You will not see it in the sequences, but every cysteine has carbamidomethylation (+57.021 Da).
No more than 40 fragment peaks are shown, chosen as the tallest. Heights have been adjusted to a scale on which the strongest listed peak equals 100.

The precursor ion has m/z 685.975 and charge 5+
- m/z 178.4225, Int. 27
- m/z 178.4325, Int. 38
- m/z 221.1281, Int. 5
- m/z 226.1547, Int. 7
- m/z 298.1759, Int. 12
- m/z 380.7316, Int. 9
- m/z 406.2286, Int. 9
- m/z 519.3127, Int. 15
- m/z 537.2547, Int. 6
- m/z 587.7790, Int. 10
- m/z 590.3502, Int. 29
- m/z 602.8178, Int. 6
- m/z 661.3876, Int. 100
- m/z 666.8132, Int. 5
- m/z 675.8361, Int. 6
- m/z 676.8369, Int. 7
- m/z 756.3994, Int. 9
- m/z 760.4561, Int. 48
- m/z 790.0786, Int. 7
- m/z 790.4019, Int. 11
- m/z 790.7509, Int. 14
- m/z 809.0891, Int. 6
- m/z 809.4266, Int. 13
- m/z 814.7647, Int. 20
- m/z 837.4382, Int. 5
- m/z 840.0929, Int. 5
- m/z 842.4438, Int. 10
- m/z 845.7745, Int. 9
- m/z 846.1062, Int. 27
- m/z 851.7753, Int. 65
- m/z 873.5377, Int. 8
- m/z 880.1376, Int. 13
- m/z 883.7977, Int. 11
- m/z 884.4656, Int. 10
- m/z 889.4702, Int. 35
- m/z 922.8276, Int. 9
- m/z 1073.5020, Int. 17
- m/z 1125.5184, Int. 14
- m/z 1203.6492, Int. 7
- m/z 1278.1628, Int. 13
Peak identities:
  406.2286 y4
  519.3127 y5
  590.3502 y6
  661.3876 y7
  760.4561 y8
  380.7316 y8++
  873.5377 y9
  1125.5184 b10
  675.8361 b12++
  756.3994 b21+++
  790.0786 b22+++
  809.0891 b23+++
  851.7753 b24+++
  889.4702 b25+++
  221.1281 a2
  226.1547 internal PK
  809.4266 b23+++ 13C
Candidate: FTNDIKDAGYPKPIFKGFGGLTGQIVAALSTAK (confidence 0.90)
Mods: none
Elemental formula: C159H249N39O45
Bond coverage: 11 of 32
Protein match: Proteoglycan 4 (PRG4, Q92954)
Location: 1219-1251
Protein's organism: Homo sapiens

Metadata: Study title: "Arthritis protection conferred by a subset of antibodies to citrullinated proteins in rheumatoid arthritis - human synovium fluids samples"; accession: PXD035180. Sample origin: Homo sapiens. Experimental condition: material: synovial fluid, immunoprecipitated; clinical group: rheumatoid arthritis. The proteins underwent trypsin digestion. Run on Orbitrap Fusion Lumos, fragmented with HCD.